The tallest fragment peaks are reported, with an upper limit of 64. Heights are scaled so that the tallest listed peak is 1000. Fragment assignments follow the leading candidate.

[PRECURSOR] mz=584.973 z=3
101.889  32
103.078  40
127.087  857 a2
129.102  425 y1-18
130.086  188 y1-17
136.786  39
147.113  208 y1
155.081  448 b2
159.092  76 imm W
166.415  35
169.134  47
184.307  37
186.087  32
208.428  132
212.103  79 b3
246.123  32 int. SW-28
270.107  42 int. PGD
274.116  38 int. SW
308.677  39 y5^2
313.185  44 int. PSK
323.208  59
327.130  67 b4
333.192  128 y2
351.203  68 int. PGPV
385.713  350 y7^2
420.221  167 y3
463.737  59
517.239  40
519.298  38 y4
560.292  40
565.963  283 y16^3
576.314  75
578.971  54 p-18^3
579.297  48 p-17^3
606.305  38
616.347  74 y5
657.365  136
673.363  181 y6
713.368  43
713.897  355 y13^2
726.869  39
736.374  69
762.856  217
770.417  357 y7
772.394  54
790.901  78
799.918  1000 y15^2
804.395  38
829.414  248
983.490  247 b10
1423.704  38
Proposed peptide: GPGDSTRPSKPGPVSWK, probability 99%
PTMs: none | Elemental formula: C77H121N23O24 | Calculated monoisotopic mass: 1751.8955 Da | Bond coverage: 11 of 16 | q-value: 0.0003 | Source protein: Protein SCO1 homolog, mitochondrial (SCO1, O75880) | Observed mass: 1751.897 Da

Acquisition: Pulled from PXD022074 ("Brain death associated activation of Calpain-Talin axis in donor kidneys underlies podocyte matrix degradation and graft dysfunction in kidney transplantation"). Taxon: Homo sapiens. Sample details: run type: fraction series; material: kidney cortex biopsy, pooled; fraction: gel slice 18. The protein sample was treated with trypsin for digestion. Mass spectrometer: Q Exactive HF.